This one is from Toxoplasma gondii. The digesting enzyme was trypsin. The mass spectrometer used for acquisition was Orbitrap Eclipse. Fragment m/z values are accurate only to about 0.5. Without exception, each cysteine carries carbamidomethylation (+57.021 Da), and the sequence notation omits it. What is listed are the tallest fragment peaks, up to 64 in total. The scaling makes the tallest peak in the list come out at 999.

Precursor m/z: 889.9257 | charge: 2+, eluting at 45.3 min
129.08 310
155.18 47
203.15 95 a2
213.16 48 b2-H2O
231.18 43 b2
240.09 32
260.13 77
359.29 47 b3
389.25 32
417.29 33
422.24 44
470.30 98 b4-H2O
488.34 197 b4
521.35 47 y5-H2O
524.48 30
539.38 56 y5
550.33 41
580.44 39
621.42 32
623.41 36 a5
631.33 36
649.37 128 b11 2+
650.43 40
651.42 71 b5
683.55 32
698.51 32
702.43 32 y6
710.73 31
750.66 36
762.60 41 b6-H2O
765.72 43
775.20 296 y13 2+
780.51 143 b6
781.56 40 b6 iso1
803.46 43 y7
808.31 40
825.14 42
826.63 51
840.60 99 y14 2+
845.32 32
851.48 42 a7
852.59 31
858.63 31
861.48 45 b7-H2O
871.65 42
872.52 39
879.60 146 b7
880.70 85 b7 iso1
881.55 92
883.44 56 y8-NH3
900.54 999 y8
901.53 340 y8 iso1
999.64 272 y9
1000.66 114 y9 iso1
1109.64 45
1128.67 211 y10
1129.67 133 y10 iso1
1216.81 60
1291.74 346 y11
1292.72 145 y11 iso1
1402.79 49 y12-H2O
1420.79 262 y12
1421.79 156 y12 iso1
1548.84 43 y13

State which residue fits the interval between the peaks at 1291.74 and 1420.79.
The gap comes to 129.05. The residue that fits is glutamate (E), residue mass 129.04.

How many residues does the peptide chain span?
15 residues long.

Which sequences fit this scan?
VMKEYEVPTYGYGSR
Chance of being right: 99%

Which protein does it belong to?
PDI family protein (TGME49_232410, A0A125YMM3), residues 150 to 164.

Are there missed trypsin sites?
The number of missed sites is 1: after K3.

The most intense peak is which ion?
It is y8 at m/z 900.54: the last 8 residues (PTYGYGSR), charge 1+.

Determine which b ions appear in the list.
b2, b3, b4, b5, b6, b7 and b11.